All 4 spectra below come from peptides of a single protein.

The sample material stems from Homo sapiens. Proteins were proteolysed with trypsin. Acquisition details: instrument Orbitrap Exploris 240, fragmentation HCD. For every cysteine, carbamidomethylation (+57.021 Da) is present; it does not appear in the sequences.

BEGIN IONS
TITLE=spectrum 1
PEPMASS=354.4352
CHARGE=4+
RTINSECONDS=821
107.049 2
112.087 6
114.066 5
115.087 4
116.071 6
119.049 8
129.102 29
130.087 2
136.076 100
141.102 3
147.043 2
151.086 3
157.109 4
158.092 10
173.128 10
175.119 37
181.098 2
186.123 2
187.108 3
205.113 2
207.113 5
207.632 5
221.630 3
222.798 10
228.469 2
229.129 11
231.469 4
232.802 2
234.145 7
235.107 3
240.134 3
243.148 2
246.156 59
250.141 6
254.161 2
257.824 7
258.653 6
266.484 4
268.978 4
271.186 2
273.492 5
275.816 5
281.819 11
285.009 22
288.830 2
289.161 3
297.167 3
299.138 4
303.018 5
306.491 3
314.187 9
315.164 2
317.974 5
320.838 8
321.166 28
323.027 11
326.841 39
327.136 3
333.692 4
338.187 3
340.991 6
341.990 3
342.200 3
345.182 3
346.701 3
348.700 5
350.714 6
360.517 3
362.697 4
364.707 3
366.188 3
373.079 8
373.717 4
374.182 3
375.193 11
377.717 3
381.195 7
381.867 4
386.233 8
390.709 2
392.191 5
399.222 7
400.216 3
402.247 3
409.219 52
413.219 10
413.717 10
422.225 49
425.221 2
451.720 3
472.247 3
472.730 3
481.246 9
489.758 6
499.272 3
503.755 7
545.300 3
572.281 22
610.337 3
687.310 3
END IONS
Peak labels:
mz,ion
112.087,immonium R-NH3
136.076,immonium Y
157.109,b2^2+
158.092,y1-NH3
175.119,y1
186.123,internal GK
205.113,y3^2+
207.113,internal YA-CO
221.630,b3^2+
229.129,y2-NH3
235.107,internal YA
246.156,y2
250.141,b4^2+
281.819,b7^3+
299.138,internal YY-CO
314.187,b5^2+
315.164,internal EGK
327.136,internal YY
364.707,b6^2+
392.191,y3-NH3
409.219,y3
413.219,b7-H2O^2+
413.717,b7-H2O^2+ iso1
422.225,b7^2+
425.221,b3-NH3
472.247,prec^3+
499.272,b4
503.755,b8^2+
572.281,y4
610.337,b5-NH3
687.310,y5
ID: RREGKTDYYAR, probability 99%

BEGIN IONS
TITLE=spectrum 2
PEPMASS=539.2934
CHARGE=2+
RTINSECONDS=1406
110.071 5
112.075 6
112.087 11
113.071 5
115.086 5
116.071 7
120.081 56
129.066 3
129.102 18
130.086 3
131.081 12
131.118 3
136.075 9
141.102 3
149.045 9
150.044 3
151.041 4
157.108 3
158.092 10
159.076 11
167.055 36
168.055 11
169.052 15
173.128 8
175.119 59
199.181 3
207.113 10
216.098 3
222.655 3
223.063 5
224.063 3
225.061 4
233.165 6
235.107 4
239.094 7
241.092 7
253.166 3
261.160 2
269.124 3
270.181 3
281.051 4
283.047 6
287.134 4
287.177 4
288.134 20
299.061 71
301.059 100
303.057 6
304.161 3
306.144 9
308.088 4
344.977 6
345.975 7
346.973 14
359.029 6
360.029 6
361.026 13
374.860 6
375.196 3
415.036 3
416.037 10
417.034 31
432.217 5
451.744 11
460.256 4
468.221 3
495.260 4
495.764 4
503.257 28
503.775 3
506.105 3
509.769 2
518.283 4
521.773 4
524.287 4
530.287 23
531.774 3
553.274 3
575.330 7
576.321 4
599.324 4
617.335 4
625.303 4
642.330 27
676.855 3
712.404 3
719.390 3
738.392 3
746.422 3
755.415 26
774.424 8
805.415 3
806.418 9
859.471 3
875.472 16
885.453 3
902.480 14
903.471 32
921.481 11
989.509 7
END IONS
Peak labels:
mz,ion
112.087,immonium R-NH3
120.081,immonium F
131.081,a2
157.108,y1-H2O
158.092,y1-NH3
159.076,b2
175.119,y1
287.134,y2-NH3
288.134,b3-H2O
304.161,y2
306.144,b3
432.217,y3
451.744,y7-NH3^2+
460.256,y7^2+
495.260,y8-NH3^2+
495.764,y8-NH3^2+ iso1
503.257,y4
503.775,y8^2+
530.287,prec-H2O^2+
575.330,b5
642.330,y5-NH3
755.415,y6-NH3
774.424,b7
875.472,a8
885.453,b8-H2O
902.480,y7-NH3
903.471,b8
989.509,y8-NH3
ID: ASFLRAQER, probability 99%

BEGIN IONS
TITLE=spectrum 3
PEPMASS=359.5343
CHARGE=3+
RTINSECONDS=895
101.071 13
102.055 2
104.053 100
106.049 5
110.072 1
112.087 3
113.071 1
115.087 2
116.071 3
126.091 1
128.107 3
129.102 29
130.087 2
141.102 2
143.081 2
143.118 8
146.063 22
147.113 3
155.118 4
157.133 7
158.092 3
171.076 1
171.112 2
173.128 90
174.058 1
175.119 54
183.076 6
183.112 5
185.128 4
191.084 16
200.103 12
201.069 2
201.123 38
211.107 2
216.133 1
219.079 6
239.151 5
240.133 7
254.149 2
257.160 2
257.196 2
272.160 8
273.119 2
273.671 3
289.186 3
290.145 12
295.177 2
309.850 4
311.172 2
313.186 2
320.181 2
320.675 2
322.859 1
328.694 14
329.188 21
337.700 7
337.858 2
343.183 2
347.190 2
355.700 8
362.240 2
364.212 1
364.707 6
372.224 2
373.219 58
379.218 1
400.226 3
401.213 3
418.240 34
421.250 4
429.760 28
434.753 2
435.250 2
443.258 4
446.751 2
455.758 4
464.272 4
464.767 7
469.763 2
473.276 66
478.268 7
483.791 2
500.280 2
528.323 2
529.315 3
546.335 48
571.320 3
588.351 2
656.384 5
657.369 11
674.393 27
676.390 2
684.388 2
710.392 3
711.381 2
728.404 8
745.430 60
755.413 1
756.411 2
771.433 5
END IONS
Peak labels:
mz,ion
101.071,immonium Q
104.053,immonium M
112.087,immonium R-NH3
157.133,internal LA-CO
158.092,y1-NH3
173.128,internal SL-CO
175.119,y1
183.112,internal SL-H2O
185.128,internal LA
191.084,a2
200.103,internal AQ
201.069,b2-H2O
201.123,internal SL
219.079,b2
254.149,internal SLA-H2O
257.160,internal QK
257.196,internal KK
272.160,internal SLA
273.119,y2-NH3
273.671,y4^2+
290.145,y2
313.186,internal LAQ
328.694,y5-H2O^2+
329.188,y5-NH3^2+
337.700,y5^2+
364.212,y6-H2O^2+
364.707,y6-NH3^2+
372.224,internal KKD
373.219,y6^2+
400.226,y3-H2O
401.213,y3-NH3
418.240,y3
421.250,y7-NH3^2+
429.760,y7^2+
464.272,y8-H2O^2+
464.767,y8-NH3^2+
473.276,y8^2+
500.280,internal QKKD
528.323,y4-H2O
546.335,y4
656.384,y5-H2O
657.369,y5-NH3
674.393,y5
728.404,y6-NH3
745.430,y6
ID: MSLAQKKDR, probability 99%

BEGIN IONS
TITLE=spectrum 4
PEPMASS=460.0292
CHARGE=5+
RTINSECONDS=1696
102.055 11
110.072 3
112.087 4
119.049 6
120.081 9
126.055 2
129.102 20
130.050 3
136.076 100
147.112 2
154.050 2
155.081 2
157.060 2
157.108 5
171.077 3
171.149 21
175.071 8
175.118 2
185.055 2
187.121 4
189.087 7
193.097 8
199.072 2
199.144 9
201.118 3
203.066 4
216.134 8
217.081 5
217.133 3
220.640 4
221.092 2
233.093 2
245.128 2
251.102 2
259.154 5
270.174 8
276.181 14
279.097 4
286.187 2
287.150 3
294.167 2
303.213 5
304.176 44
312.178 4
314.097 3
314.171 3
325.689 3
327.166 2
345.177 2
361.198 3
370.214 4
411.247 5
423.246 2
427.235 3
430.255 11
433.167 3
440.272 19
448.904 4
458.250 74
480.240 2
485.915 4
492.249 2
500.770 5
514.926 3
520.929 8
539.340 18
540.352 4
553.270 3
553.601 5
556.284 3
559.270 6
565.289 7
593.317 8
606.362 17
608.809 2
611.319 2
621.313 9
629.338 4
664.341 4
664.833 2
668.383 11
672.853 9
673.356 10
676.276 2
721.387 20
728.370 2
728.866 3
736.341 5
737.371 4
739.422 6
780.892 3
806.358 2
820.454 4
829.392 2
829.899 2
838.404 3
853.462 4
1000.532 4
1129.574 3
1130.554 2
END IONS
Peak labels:
mz,ion
102.055,immonium E
110.072,immonium H
112.087,immonium R-NH3
120.081,immonium F
129.102,y1-H2O
136.076,immonium Y
147.112,y1
155.081,internal PG
175.071,internal DS-CO
185.055,internal DS-H2O
189.087,internal SE-CO
193.097,internal GY-CO
199.072,internal SE-H2O
201.118,b3^2+
203.066,internal DS
216.134,internal SK
217.081,internal SE
217.133,internal FP-CO
220.640,y3^2+
221.092,internal GY
245.128,internal FP
251.102,internal YD-CO
270.174,y4^2+
276.181,a2
279.097,internal YD
286.187,y2-NH3
287.150,b2-NH3
294.167,internal HR
303.213,y2
304.176,b2
325.689,y5-H2O^2+
327.166,internal ESK-H2O
345.177,internal ESK
370.214,y6^2+
423.246,y3-NH3
427.235,y7^2+
430.255,a4
440.272,y3
448.904,y11^3+
458.250,b4
500.770,y8^2+
520.929,y13^3+
539.340,y4
556.284,y9-H2O^2+
559.270,y14^3+
565.289,y9^2+
593.317,a5
621.313,b5
629.338,y10^2+
664.341,y11-NH3^2+
668.383,y5
672.853,y11^2+
673.356,y11^2+ iso1
728.370,y12-H2O^2+
728.866,y12-NH3^2+
736.341,b6
737.371,y12^2+
739.422,y6
780.892,y13^2+
829.392,y14-H2O^2+
829.899,y14-NH3^2+
838.404,y14^2+
853.462,y7
1000.532,y8
1129.574,y9
ID: RFPGYDSESKEFNAEVHRK, probability 99%

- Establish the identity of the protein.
  Large ribosomal subunit protein uL18 (RPL5, P46777).

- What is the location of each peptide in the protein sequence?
  RREGKTDYYAR (23-33), RFPGYDSESKEFNAEVHRK (179-197), MSLAQKKDR (271-279), ASFLRAQER (285-293).

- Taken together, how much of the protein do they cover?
  48 of 297 residues (16%).